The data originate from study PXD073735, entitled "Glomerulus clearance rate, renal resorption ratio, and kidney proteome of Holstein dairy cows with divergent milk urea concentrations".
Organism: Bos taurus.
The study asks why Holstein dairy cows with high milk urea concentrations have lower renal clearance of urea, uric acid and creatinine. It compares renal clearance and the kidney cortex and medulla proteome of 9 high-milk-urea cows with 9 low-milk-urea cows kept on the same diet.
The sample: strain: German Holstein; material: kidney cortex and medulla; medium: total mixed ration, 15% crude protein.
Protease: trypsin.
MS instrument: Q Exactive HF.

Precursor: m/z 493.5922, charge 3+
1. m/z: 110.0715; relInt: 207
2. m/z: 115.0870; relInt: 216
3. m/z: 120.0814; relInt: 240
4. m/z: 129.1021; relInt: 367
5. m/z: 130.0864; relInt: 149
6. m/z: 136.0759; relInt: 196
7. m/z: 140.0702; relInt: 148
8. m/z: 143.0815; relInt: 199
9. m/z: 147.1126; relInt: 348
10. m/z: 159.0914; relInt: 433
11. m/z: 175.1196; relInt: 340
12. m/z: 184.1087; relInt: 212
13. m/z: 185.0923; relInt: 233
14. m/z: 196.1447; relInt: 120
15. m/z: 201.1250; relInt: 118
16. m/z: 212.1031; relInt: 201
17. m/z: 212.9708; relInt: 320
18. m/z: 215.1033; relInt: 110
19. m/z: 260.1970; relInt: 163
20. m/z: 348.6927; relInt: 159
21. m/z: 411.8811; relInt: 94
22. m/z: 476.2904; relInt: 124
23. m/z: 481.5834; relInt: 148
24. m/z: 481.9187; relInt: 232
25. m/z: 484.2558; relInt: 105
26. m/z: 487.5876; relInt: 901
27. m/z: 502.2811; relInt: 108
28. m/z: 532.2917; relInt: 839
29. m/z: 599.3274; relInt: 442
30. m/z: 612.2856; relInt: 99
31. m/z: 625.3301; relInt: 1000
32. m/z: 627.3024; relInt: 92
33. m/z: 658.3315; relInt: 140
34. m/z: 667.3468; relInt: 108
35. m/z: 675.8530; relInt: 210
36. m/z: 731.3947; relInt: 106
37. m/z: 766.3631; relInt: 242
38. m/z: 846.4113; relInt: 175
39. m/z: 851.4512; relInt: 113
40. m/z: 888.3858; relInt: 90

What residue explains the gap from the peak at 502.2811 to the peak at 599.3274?
Taking the difference yields 97.0463, in agreement with proline (P), residue mass 97.0528.

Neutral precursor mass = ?
From (m/z − 1.00728) × 3 we get 1477.755 Da.

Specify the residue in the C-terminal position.
Residue: arginine (R).

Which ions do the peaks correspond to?
175.1196	y1
502.2811	y4
599.3274	y5
348.6927	y6^2+
532.2917	y10^2+
625.3301	y11^2+
675.8530	y12^2+
667.3468	y12-NH3^2+
212.1031	b2-H2O
612.2856	b5-NH3
766.3631	b7-NH3
487.5876	precursor-H2O^3+
159.0914	imm. W

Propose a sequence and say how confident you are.
QTWGRPGPPQQAR
Confidence: secure, 99%
Other possibilities: none in contention

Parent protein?
Coiled-coil domain-containing protein 22 (CCDC22, Q1RMI8), residues 258 to 270.